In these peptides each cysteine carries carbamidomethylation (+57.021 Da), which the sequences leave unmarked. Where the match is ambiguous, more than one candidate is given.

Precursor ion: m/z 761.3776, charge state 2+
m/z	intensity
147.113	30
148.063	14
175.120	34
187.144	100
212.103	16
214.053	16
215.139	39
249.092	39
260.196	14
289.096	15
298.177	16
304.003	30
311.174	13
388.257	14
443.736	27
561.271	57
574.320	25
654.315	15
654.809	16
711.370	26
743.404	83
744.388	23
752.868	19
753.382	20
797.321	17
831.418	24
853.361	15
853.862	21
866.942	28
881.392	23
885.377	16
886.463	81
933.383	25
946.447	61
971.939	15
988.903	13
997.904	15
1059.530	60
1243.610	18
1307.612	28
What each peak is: 147.113 [y1] | 187.144 [a2] | 215.139 [b2] | 260.196 [y2] | 298.177 [b3-H2O] | 388.257 [y3] | 574.320 [y5] | 654.315 [y11²⁺] | 752.868 [p-NH3²⁺] | 831.418 [y7] | 946.447 [y8] | 1059.530 [y9] | 1243.610 [y11-CH4SO] | 1307.612 [y11]
First choice: TITM(ox)LDEQGEQLK [secure]
Mods: oxidation on M4
Theoretical neutral mass: 1520.7392 Da
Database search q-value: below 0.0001
Source protein: Synaptosomal-associated protein (SNAP23, A0ABZ3NNG4)
Protein positions: 41-53
Organism: Bos taurus
Measured neutral mass: 1520.741 Da

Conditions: The sample under study is from Bos taurus. The enzyme used for digestion was trypsin. Peptides were fragmented with HCD and the spectra were recorded on Q Exactive.